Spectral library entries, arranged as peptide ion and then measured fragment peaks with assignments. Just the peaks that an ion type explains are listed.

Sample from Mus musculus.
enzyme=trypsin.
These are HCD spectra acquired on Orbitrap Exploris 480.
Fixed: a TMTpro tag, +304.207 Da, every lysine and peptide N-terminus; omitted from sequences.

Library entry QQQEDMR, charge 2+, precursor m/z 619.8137
158.093 7 y1-NH3
175.120 27 y1
289.135 8 y2-NH3
305.216 3 cleaved tag
306.161 100 y2
404.163 2 y3-NH3
421.189 5 y3
433.276 14 b1
533.339 3 a2
561.335 6 b2
678.292 4 y5
689.395 5 b3
806.352 3 y6
818.441 5 b4
916.441 2 b5-NH3
933.466 18 b5
Assignment confidence: confident

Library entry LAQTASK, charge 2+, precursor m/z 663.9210
305.216 58 cleaved tag
390.306 40 a1
418.301 100 b1
451.324 35 y1
489.339 55 b2
538.357 52 y2
609.394 47 y3
617.399 56 b3
700.437 11 b4-H2O
710.442 50 y4
718.448 34 b4
771.473 12 b5-H2O
789.486 40 b5
820.489 9 y5-H2O
838.502 30 y5
876.518 16 b6
909.539 56 y6
Assignment confidence: confident

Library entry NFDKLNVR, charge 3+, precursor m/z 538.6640
120.082 23 F immonium
158.093 17 y1-NH3
175.120 100 y1
274.189 18 y2
305.215 24 cleaved tag
371.206 14 y3-NH3
419.259 34 b1
467.316 45 y5 2+
501.316 13 y4
557.335 52 b4 2+
566.329 20 b2
613.877 20 b5 2+
670.899 14 b6 2+
671.401 22 b6 2+ isotope
681.359 45 b3
Assignment confidence: confident

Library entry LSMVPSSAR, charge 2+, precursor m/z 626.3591
158.093 19 y1-NH3
175.120 100 y1
246.158 12 y2
254.115 14 internal-PSS-H2O
272.126 13 internal-PSS
305.216 36 cleaved tag
316.164 11 y3-NH3
333.191 13 y3
390.306 20 a1
418.301 31 b1
500.250 51 y5-NH3
505.334 34 b2
517.277 46 y5
636.375 65 b3
707.449 13 a4
735.445 77 b4
834.420 47 y8
Assignment confidence: confident